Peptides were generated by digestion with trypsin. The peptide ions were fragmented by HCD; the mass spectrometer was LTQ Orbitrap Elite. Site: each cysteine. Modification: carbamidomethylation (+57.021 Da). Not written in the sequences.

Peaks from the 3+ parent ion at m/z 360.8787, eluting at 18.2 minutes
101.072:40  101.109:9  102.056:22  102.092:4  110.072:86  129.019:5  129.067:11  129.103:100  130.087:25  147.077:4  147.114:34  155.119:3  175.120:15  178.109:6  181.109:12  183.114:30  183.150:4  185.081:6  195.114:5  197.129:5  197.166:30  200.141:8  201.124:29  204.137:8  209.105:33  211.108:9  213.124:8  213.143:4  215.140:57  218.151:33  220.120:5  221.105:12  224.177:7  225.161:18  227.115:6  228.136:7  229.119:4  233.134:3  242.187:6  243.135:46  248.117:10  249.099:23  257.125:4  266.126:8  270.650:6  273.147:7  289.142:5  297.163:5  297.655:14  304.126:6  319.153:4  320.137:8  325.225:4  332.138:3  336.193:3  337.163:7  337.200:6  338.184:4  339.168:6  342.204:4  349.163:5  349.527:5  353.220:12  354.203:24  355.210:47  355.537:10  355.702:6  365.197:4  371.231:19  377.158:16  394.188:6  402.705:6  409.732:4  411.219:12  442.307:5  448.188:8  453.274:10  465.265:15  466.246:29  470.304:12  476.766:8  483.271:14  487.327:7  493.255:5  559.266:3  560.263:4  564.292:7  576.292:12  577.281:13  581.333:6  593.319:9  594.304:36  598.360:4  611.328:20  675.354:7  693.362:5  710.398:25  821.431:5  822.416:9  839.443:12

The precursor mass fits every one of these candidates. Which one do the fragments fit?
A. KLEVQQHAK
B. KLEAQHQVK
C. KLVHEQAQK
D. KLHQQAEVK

Answer: A, KLEVQQHAK.

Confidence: secure, 99%
Annotation: 147.11 = y1, 218.15 = y2, 355.21 = y3, 178.11 = y3^2+, 483.27 = y4, 611.33 = y5, 710.40 = y6, 355.70 = y6^2+, 839.44 = y7, 476.77 = y8^2+, 242.19 = b2, 371.23 = b3, 470.30 = b4, 598.36 = b5, 129.10 = y1-18, 130.09 = y1-17, 200.14 = y2-18, 201.12 = y2-17, 337.20 = y3-18, 338.18 = y3-17, 466.25 = y4-17, 594.30 = y5-17, 297.66 = y5-17^2+, 821.43 = y7-18, 822.42 = y7-17, 411.22 = y7-18^2+, 224.18 = b2-18, 225.16 = b2-17, 353.22 = b3-18, 354.20 = b3-17, 453.27 = b4-17, 581.33 = b5-17, 101.11 = a1, 442.31 = a4, 181.11 = int(HA-28), 209.11 = int(HA), 211.11 = int(EV-18), 215.14 = int(LE-28), 228.14 = int(VQ), 229.12 = int(EV), 243.14 = int(LE), 257.13 = int(QQ), 266.13 = int(QH), 337.16 = int(QHA), 342.20 = int(LEV), 394.19 = int(QQH), 493.26 = int(VQQH), 101.07 = imm(Q), 102.06 = imm(E), 110.07 = imm(H)